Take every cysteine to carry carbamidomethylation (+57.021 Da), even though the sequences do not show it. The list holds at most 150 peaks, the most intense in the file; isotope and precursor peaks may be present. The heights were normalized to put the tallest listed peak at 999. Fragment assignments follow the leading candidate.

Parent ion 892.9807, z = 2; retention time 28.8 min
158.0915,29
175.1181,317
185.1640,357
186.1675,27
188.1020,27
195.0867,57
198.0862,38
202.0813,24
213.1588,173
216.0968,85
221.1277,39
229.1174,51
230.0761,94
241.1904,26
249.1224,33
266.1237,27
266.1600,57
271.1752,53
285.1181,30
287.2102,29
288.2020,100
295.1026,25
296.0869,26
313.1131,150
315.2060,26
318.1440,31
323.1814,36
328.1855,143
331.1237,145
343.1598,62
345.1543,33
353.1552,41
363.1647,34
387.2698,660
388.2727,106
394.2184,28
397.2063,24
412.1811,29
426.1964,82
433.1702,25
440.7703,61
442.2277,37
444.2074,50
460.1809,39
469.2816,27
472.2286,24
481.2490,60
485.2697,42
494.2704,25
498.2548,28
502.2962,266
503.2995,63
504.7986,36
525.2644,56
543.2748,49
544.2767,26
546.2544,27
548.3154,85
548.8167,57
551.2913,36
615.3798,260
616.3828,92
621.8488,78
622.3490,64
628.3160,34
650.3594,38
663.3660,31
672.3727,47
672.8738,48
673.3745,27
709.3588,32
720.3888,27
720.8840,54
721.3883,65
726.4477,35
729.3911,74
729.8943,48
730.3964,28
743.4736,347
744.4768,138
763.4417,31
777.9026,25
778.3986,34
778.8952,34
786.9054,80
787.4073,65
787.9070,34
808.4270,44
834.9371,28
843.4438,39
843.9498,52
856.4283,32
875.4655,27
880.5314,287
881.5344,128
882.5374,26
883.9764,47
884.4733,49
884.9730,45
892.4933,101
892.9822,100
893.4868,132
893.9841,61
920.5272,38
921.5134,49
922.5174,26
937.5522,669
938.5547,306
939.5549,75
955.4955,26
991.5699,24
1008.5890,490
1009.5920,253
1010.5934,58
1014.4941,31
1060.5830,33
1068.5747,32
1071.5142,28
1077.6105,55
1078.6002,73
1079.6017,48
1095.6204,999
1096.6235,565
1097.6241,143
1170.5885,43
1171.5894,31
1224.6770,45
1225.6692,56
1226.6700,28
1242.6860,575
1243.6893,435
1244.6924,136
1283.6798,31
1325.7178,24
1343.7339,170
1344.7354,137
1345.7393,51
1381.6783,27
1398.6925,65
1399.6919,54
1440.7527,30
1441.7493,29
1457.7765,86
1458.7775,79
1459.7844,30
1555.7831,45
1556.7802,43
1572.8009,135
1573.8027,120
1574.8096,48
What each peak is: 175.12 (y_1) | 288.20 (y_2) | 387.27 (y_3) | 502.30 (y_4) | 615.38 (y_5) | 743.47 (y_6) | 880.53 (y_7) | 937.55 (y_8) | 469.28 (y_8²⁺) | 1008.59 (y_9) | 504.80 (y_9²⁺) | 1095.62 (y_10) | 548.32 (y_10²⁺) | 1242.69 (y_11) | 621.85 (y_11²⁺) | 1343.73 (y_12) | 672.37 (y_12²⁺) | 1457.78 (y_13) | 729.39 (y_13²⁺) | 1572.80 (y_14) | 786.91 (y_14²⁺) | 843.44 (y_15²⁺) | 213.16 (b_2) | 328.19 (b_3) | 442.23 (b_4) | 543.27 (b_5) | 1170.59 (b_11) | 1398.69 (b_13) | 158.09 (y_1-NH3) | 271.18 (y_2-NH3) | 485.27 (y_4-NH3) | 726.45 (y_6-NH3) | 920.53 (y_8-NH3) | 991.57 (y_9-NH3) | 1077.61 (y_10-H2O) | 1078.60 (y_10-NH3) | 1224.68 (y_11-H2O) | 1225.67 (y_11-NH3) | 1325.72 (y_12-H2O) | 663.37 (y_12-H2O²⁺) | 1440.75 (y_13-NH3) | 720.39 (y_13-H2O²⁺) | 720.88 (y_13-NH3²⁺) | 1555.78 (y_14-NH3) | 777.90 (y_14-H2O²⁺) | 778.40 (y_14-NH3²⁺) | 834.94 (y_15-NH3²⁺) | 525.26 (b_5-H2O) | 1381.68 (b_13-NH3) | 185.16 (a_2) | 883.98 (prec-H2O²⁺) | 892.98 (prec²⁺) | 188.10 (int NT-CO) | 195.09 (int GH) | 198.09 (int NT-H2O) | 202.08 (int DN-CO) | 216.10 (int NT) | 221.13 (int TF-CO) | 229.12 (int LD) | 230.08 (int DN) | 249.12 (int TF) | 266.12 (int AGH) | 266.16 (int HK) | 313.11 (int DNT-H2O) | 323.18 (int GHK) | 331.12 (int DNT) | 343.16 (int LDN) | 345.15 (int NTF-H2O) | 353.16 (int SAGH) | 363.16 (int NTF) | 394.22 (int AGHK) | 444.21 (int LDNT) | 494.27 (int HKID) | 186.17 (a_2+i) | 388.27 (y_3+i) | 503.30 (y_4+i) | 544.28 (b_5+i) | 548.82 (y_10²⁺+i) | 616.38 (y_5+i) | 622.35 (y_11²⁺+i) | 672.87 (y_12²⁺+i) | 673.37 (y_12²⁺+2i) | 721.39 (y_13-NH3²⁺+i) | 729.89 (y_13²⁺+i) | 730.40 (y_13²⁺+2i) | 744.48 (y_6+i) | 778.90 (y_14-NH3²⁺+i) | 787.41 (y_14²⁺+i) | 787.91 (y_14²⁺+2i) | 843.95 (y_15²⁺+i) | 881.53 (y_7+i) | 882.54 (y_7+2i) | 884.47 (prec-H2O²⁺+i) | 884.97 (prec-H2O²⁺+2i) | 893.49 (prec²⁺+i) | 893.98 (prec²⁺+2i) | 938.55 (y_8+i) | 939.55 (y_8+2i) | 1009.59 (y_9+i) | 1010.59 (y_9+2i) | 1079.60 (y_10-NH3+i) | 1096.62 (y_10+i) | 1097.62 (y_10+2i) | 1171.59 (b_11+i) | 1226.67 (y_11-NH3+i) | 1243.69 (y_11+i) | 1244.69 (y_11+2i) | 1344.74 (y_12+i) | 1345.74 (y_12+2i) | 1399.69 (b_13+i) | 1441.75 (y_13-NH3+i) | 1458.78 (y_13+i) | 1459.78 (y_13+2i) | 1556.78 (y_14-NH3+i) | 1573.80 (y_14+i) | 1574.81 (y_14+2i)
Best candidate: VLDNTFSAGHKIDVIR [99%]
Modifications: none
Formula: C79H129N23O24
Cleavages seen: 15 of 15
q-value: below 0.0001
Protein: Elongation factor P (efp, A5FFT9)
Residues: 49-64
Organism: Flavobacterium johnsoniae
Neutral mass: 1783.947 Da
Order taken from the database: none

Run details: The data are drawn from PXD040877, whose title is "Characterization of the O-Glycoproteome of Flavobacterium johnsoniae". The sample originates from Flavobacterium johnsoniae UW101. Sample conditions: strain: UW101; material: soluble fraction; extract: SDS-PAGE gel bands, trypsin digest. The digestion used trypsin. Note that the instrument was Orbitrap Fusion Lumos.